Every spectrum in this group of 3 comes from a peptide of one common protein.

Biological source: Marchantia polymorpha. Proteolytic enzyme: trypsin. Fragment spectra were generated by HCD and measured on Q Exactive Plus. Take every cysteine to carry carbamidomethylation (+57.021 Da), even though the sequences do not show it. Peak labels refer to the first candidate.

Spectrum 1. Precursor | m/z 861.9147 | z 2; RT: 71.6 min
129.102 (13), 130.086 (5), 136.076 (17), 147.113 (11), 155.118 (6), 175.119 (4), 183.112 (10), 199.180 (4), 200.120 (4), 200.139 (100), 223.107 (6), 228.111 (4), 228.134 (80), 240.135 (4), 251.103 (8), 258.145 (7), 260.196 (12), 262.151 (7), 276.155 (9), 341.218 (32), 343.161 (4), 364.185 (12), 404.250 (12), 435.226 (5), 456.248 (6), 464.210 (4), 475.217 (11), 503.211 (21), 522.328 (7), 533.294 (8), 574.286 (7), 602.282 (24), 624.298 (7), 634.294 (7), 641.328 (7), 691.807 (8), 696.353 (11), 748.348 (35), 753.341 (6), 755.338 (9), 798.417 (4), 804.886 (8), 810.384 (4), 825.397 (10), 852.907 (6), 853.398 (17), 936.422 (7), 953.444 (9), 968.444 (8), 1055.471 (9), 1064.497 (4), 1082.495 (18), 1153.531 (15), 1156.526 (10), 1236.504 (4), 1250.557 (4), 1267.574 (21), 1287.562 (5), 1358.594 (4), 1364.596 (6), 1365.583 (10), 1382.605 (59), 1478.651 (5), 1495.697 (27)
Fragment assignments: 147.113 [y(1)] | 276.155 [y(2)] | 404.250 [y(3)] | 533.294 [y(4)] | 696.353 [y(5)] | 825.397 [y(6)] | 953.444 [y(7)] | 1082.495 [y(8)] | 1153.531 [y(9)] | 1267.574 [y(10)] | 634.294 [y(10)^2] | 1382.605 [y(11)] | 691.807 [y(11)^2] | 1495.697 [y(12)] | 748.348 [y(12)^2] | 804.886 [y(13)^2] | 228.134 [b(2)] | 341.218 [b(3)] | 456.248 [b(4)] | 641.328 [b(6)] | 129.102 [y(1)-H2O] | 130.086 [y(1)-NH3] | 258.145 [y(2)-H2O] | 936.422 [y(7)-NH3] | 1064.497 [y(8)-H2O] | 1250.557 [y(10)-NH3] | 1364.596 [y(11)-H2O] | 1365.583 [y(11)-NH3] | 1478.651 [y(12)-NH3] | 624.298 [b(6)-NH3] | 753.341 [b(7)-NH3] | 200.139 [a(2)] | 852.907 [precursor-H2O^2] | 853.398 [precursor-NH3^2] | 343.161 [IDN internal] | 136.076 [Y immonium]
Possible identities:
1) NLIDNAEQEYEKEK, probability 99%

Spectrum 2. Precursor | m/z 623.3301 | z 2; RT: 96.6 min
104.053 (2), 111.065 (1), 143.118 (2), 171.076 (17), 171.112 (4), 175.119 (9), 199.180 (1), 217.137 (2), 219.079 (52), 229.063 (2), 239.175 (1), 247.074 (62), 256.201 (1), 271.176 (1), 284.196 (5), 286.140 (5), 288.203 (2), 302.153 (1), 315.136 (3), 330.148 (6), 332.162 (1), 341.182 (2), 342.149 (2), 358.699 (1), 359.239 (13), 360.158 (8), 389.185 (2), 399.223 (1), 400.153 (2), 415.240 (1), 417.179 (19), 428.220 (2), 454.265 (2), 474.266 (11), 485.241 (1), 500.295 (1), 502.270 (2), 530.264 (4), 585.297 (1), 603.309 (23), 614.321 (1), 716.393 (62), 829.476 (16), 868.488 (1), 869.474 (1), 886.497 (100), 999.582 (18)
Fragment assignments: 175.119 [y(1)] | 288.203 [y(2)] | 359.239 [y(3)] | 474.266 [y(4)] | 603.309 [y(5)] | 716.393 [y(6)] | 358.699 [y(6)^2] | 829.476 [y(7)] | 415.240 [y(7)^2] | 886.497 [y(8)] | 999.582 [y(9)] | 500.295 [y(9)^2] | 247.074 [b(2)] | 360.158 [b(3)] | 417.179 [b(4)] | 530.264 [b(5)] | 271.176 [y(2)-NH3] | 585.297 [y(5)-H2O] | 868.488 [y(8)-H2O] | 869.474 [y(8)-NH3] | 229.063 [b(2)-H2O] | 342.149 [b(3)-H2O] | 219.079 [a(2)] | 332.162 [a(3)] | 389.185 [a(4)] | 502.270 [a(5)] | 614.321 [precursor-H2O^2] | 143.118 [IG-CO internal] | 171.112 [IG internal] | 284.196 [IGI internal] | 302.153 [MIG internal] | 104.053 [M immonium]
Possible identities:
1) DMIGILEDAIR, probability 99%

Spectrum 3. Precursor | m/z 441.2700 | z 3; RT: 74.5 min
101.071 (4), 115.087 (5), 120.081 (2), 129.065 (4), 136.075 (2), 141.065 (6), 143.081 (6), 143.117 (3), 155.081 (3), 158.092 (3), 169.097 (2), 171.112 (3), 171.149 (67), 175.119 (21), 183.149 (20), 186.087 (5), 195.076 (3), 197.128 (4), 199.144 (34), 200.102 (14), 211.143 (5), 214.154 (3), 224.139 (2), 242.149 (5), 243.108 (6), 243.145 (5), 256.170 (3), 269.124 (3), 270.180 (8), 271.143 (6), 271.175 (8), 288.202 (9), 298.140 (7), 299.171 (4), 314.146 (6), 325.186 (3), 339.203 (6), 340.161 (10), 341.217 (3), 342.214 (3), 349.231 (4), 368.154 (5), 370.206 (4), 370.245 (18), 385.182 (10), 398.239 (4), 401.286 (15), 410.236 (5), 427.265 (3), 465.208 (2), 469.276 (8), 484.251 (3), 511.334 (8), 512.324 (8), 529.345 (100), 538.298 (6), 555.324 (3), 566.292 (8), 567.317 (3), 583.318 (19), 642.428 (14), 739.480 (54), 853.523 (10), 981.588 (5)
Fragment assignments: 175.119 [y(1)] | 288.202 [y(2)] | 401.286 [y(3)] | 529.345 [y(4)] | 642.428 [y(5)] | 739.480 [y(6)] | 370.245 [y(6)^2] | 853.523 [y(7)] | 427.265 [y(7)^2] | 981.588 [y(9)] | 199.144 [b(2)] | 270.180 [b(3)] | 341.217 [b(4)] | 398.239 [b(5)] | 469.276 [b(6)] | 583.318 [b(7)] | 158.092 [y(1)-NH3] | 271.175 [y(2)-NH3] | 511.334 [y(4)-H2O] | 566.292 [b(7)-NH3] | 171.149 [a(2)] | 555.324 [a(7)] | 115.087 [AA-CO internal] | 129.065 [AG internal] | 143.081 [AA internal] | 143.117 [VA-CO internal] | 171.112 [VA internal] | 183.149 [PI-CO internal] | 186.087 [AN internal] | 200.102 [AAG internal] | 211.143 [PI internal] | 214.154 [IQ-CO internal] | 242.149 [IQ internal] | 243.108 [GAN internal] | 299.171 [VAAG internal] | 314.146 [AGAN internal] | 325.186 [NPI internal] | 339.203 [PIQ internal] | 340.161 [GANP internal] | 101.071 [Q immonium]
Possible identities:
1) VVAAGANPIQIIR, probability 99%

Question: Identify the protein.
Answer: RuBisCO large subunit-binding protein subunit beta, chloroplastic (AXG93_3040s1370, A0A176VZV5).

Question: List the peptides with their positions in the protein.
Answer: VVAAGANPIQIIR (174-186), DMIGILEDAIR (299-309), NLIDNAEQEYEKEK (418-431).

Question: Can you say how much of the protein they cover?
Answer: 38 of 613 residues; coverage 6%.